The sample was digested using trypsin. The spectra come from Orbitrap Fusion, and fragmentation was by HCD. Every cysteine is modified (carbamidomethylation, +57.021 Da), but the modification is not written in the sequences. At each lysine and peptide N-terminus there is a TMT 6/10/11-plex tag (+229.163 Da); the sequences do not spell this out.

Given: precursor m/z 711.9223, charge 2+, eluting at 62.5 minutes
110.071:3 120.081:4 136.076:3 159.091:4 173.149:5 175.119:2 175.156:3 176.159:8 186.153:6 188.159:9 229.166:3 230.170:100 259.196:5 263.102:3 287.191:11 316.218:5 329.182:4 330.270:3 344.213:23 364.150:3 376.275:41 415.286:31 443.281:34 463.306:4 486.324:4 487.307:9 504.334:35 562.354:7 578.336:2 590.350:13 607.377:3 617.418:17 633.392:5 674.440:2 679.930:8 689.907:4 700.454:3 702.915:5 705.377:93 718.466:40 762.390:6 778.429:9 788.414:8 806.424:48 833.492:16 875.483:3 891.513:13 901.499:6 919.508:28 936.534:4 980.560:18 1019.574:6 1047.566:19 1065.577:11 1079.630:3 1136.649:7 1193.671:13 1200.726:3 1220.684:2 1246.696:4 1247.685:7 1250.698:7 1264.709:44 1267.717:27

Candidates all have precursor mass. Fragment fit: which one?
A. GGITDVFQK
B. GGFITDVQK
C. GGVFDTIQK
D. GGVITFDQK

Choice C (GGVFDTIQK). The counts of b and y ions that match are 8 for A, 8 for B, 16 for C and 10 for D.

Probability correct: 99%
Assignments: imm(F) = 120.081 | tag ion = 230.170 | a1 = 259.196 | FD internal = 263.102 | b1 = 287.191 | a2 = 316.218 | b2 = 344.213 | FDT internal = 364.150 | y1 = 376.275 | a3 = 415.286 | b3 = 443.281 | y2-H2O = 486.324 | y2-NH3 = 487.307 | y2 = 504.334 | a4 = 562.354 | b4 = 590.350 | y3 = 617.418 | y4-H2O = 700.454 | parent-H2O^2 = 702.915 | b5 = 705.377 | y4 = 718.466 | a6 = 778.429 | b6-H2O = 788.414 | b6 = 806.424 | y5 = 833.492 | a7 = 891.513 | b7-H2O = 901.499 | b7 = 919.508 | y6 = 980.560 | a8 = 1019.574 | b8 = 1047.566 | y7 = 1079.630 | y8 = 1136.649